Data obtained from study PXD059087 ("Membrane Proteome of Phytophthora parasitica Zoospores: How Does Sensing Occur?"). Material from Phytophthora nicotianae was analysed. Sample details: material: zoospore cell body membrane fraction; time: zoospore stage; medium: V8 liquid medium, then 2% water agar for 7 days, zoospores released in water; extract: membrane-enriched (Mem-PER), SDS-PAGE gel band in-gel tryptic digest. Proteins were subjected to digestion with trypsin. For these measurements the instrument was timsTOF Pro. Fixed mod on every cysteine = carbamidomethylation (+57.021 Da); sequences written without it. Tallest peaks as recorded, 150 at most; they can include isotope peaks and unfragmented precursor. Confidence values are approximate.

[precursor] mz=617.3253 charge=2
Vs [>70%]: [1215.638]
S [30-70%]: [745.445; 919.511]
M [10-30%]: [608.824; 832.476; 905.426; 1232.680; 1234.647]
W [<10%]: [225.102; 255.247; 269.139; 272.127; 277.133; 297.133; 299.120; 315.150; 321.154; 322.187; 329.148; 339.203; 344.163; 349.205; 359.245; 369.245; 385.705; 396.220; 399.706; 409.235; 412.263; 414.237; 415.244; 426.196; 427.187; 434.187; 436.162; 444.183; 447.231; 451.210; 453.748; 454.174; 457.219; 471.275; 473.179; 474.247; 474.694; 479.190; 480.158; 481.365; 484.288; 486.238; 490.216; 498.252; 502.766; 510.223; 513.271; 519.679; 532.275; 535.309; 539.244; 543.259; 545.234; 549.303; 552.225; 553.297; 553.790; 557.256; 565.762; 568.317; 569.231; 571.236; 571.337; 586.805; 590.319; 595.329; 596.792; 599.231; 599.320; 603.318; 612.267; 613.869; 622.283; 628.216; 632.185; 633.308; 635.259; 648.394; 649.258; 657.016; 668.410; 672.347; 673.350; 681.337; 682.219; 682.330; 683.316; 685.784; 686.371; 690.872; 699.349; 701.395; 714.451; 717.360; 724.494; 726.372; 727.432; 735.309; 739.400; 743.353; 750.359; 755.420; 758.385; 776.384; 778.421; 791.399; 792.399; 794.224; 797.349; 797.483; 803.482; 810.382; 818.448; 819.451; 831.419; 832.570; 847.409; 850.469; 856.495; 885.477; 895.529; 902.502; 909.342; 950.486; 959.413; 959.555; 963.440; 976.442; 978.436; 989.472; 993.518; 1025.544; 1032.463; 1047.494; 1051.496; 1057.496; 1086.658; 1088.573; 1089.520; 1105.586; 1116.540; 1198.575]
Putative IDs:
- QWSSPLSVTTK	99%
Modified residues: none
Monoisotopic mass: 1232.6401 Da
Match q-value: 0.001
Measured neutral mass: 1232.636 Da
Annotation:
349.205 → y3
535.309 → y5
648.394 → y6
745.445 → y7
832.476 → y8
919.511 → y9
1105.586 → y10
553.297 → y10++
315.150 → b2
699.349 → b6
727.432 → y7-H2O
1088.573 → y10-NH3
297.133 → b2-H2O
569.231 → b5-NH3
681.337 → b6-H2O
682.330 → b6-NH3
608.824 → precursor-NH3++